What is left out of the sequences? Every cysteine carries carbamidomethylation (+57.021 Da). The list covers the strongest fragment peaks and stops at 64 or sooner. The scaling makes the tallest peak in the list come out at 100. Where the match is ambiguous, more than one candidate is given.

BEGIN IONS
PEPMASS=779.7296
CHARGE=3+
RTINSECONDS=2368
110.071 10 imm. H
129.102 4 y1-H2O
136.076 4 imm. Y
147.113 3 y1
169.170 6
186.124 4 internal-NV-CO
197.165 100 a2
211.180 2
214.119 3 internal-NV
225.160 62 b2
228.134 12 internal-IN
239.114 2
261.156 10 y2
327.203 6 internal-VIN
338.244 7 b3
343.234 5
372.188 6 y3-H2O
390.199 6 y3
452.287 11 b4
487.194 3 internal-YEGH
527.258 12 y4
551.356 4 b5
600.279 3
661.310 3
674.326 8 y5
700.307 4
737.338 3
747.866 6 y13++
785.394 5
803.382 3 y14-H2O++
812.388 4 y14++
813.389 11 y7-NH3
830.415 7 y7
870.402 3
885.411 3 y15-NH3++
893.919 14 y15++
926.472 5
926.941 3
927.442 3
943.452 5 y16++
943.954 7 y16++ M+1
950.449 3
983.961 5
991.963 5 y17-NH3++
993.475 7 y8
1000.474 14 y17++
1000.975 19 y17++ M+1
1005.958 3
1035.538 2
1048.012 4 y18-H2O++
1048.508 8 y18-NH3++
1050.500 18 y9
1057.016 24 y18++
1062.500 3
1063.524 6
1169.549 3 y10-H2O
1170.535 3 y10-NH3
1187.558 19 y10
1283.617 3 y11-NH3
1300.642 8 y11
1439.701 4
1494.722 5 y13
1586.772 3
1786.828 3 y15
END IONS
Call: [Delta:H(2)C(2)]-VVINVYEGHLHGYGVFHENK 85%; else something unlisted 15%
Theoretical neutral mass: 2336.1702 Da | Mass error: -1.4 ppm | Share of listed intensity explained: 86% | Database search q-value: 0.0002 | Observed mass: 2336.167 Da

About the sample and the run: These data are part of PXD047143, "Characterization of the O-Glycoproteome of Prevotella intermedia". Organism: Prevotella intermedia ATCC 25611 = DSM 20706. Experimental condition: strain: ATCC 25611. Digestion of the proteins employed trypsin. The instrument was Orbitrap Fusion Lumos.